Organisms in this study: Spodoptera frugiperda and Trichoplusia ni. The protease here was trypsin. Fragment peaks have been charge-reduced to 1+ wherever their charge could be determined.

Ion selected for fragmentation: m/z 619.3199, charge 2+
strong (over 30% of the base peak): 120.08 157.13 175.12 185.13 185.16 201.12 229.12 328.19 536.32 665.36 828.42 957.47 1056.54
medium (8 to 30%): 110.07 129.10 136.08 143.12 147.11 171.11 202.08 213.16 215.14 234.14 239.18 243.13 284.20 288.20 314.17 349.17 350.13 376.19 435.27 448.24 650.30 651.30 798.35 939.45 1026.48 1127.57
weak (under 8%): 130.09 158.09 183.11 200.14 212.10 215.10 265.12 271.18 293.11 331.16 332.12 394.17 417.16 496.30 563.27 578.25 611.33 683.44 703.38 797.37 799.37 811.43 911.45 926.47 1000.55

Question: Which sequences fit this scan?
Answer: LVDLFSDVDSK, very high

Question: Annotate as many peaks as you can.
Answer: a2 = 185.16 | b3 = 328.19 | immonium F = 120.08 | y2 = 234.14 | b2 = 213.16 | y3 = 349.17 | y1-H2O = 129.10 | y4 = 448.24 | y1 = 147.11 | FSD internal = 350.13 | y6 = 650.30 | DLF internal = 376.19 | y5 = 563.27 | FSD-H2O internal = 332.12 | y7 = 797.37 | SDVD internal = 417.16 | y1-NH3 = 130.09 | y3-H2O = 331.16

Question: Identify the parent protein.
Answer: DNA mismatch repair protein (LOC118281706, A0A9R0DKA6, Spodoptera frugiperda), residues 660 to 670.